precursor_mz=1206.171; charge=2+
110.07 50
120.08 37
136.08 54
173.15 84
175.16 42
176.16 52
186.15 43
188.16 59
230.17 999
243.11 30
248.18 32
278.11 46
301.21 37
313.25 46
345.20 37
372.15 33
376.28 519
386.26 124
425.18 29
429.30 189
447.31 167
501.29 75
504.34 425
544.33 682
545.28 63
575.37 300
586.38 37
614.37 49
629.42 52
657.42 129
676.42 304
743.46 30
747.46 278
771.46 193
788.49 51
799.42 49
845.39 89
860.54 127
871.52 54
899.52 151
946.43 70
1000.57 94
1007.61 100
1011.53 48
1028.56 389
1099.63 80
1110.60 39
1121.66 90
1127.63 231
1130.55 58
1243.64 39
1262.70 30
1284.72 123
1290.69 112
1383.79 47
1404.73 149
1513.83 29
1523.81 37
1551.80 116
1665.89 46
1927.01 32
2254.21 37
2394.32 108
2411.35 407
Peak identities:
- intact tag, 230.17
- b3, 544.33
- y1, 376.28
- y3, 504.34
- parent, 2411.35
- b7, 1028.56
- y5, 676.42
- y4, 575.37
- y6, 747.46
- b8, 1127.63
- b5, 771.46
- b2, 429.30
- y2, 447.31
- b6, 899.52
- b10, 1404.73
- b4, 657.42
- y7, 860.54
- y10, 1284.72
- b11, 1551.80
- b9, 1290.69
- y8, 1007.61
- a7, 1000.57
- y9, 1121.66
- a8, 1099.63
- imm. Y, 136.08
- a6, 871.52
- a4, 629.42
- b7-NH3, 1011.53
- y11, 1383.79
- int. YN, 278.11
- b8-NH3, 1110.60
- imm. F, 120.08
- a11, 1523.81
- int. K(tmt)DI, 586.38
- int. NQE, 372.15
- a9, 1262.70
- a5, 743.46
- int. NQ, 243.11
- int. YNF, 425.18
Peptide: AK(tmt)DINQEVYNFLATAGAK(tmt)
ID confidence: 0.99
Modified residues: a TMT 6/10/11-plex tag on K2 and a TMT 6/10/11-plex tag on K18
Elemental formula: C103[13C]8H177N25[15N]2O32
Explained intensity: 83%
Bonds covered: 16 of 17
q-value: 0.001
Protein match: Aconitate hydratase, mitochondrial (ACO2, Q99798)
Organism: Homo sapiens
Precursor neutral mass: 2410.327 Da
Order not fixed by the main ion series: A1-K2

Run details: In terms of species, the sample is from Homo sapiens. Conditions of this sample: strain: iPSC line with NKX2-1 GFP and SFTPC tdTomato reporters; material: iPSC-derived alveolar epithelial type 2 cells; genotype: doxycycline-inducible KRAS G12D in AAVS1; extract: whole proteome; tmt mix: doxycycline vs vehicle. Proteolysis was carried out with trypsin. The spectra were recorded on Q Exactive HF-X. Multiply charged fragments may be listed at their singly charged m/z, since the data were charge-deconvoluted.